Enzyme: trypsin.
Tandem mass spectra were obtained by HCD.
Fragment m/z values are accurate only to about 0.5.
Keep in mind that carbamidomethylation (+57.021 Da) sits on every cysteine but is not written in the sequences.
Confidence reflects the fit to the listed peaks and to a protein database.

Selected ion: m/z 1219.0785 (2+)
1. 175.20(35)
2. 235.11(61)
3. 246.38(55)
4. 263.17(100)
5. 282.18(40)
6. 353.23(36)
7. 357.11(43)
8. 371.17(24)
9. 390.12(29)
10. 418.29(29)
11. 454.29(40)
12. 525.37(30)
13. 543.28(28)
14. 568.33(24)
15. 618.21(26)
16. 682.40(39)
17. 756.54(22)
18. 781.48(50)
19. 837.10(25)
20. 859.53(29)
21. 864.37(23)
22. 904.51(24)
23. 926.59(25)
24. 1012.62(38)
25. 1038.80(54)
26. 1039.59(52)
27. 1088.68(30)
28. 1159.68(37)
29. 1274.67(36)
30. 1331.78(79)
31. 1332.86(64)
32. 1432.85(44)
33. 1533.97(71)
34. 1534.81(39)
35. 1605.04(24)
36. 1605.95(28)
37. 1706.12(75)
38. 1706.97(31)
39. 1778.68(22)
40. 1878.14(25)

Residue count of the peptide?
The peptide has 24 residues.

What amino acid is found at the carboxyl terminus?
Arginine [R].

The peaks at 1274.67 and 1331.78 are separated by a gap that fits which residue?
They sit 57.11 apart, and that matches glycine (G) (residue mass 57.02).

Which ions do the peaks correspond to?
y1 at 175.20 | y2 at 246.38 | y4 at 418.29 | y6 at 682.40 | y7 at 781.48 | y10 at 1012.62 | y11 at 1159.68 | y12 at 1274.67 | y13 at 1331.78 | y14 at 1432.85 | y15 at 1533.97 | y16 at 1605.04 | y19 at 1878.14 | y21++ at 1038.80 | b2 at 263.17 | b9 at 904.51 | y13 isotope at 1332.86 | y15 isotope at 1534.81 | y16 isotope at 1605.95

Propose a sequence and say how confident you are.
VYVPTTATATTGDFSGSVTYGDAR
Confidence in the match: near certain

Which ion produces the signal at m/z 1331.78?
That's y13 at m/z 1331.78, in other words the last 13 residues (GDFSGSVTYGDAR), charge 1+.

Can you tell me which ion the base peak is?
Identity of m/z 263.17: b2 - the first 2 residues (VY), charge 1+.

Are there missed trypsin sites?
No missed cleavages.

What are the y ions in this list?
y1, y2, y4, y6, y7, y10, y11, y12, y13, y14, y15, y16, y19 and y21.